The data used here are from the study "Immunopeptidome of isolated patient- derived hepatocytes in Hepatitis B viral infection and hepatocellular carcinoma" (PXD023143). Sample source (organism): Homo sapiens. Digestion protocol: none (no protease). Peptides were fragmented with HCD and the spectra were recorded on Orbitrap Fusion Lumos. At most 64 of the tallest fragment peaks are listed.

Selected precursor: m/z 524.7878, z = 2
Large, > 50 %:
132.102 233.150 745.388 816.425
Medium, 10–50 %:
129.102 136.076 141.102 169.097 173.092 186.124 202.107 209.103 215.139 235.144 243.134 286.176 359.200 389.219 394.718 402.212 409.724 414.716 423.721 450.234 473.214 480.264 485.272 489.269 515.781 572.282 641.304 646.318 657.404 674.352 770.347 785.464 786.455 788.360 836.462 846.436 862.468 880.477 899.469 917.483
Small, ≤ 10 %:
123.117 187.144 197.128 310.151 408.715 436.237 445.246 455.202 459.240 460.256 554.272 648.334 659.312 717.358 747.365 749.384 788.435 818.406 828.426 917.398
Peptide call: APYKGEVATL (99%)
Formula: C48H77N11O15
Calculated monoisotopic mass: 1047.5601 Da
Precursor mass error: +0.9 ppm
Source protein: Dihydropyrimidinase (DPYS, Q14117)
Position in protein: 491-500
Protein's organism: Homo sapiens
Ions assigned: 132.102 [y1], 136.076 [imm(Y)], 141.102 [a2], 169.097 [b2], 173.092 [internal AT], 186.124 [internal KG], 215.139 [y2-H2O], 233.150 [y2], 286.176 [y3-H2O], 389.219 [internal PYK], 408.715 [b8 2+], 450.234 [b9-H2O 2+], 459.240 [b9 2+], 460.256 [b4], 480.264 [y9-H2O 2+], 489.269 [y9 2+], 515.781 [parent-H2O 2+], 646.318 [b6], 674.352 [internal PYKGEV], 745.388 [b7], 788.435 [a8], 816.425 [b8], 862.468 [y8-H2O], 880.477 [y8], 899.469 [b9-H2O]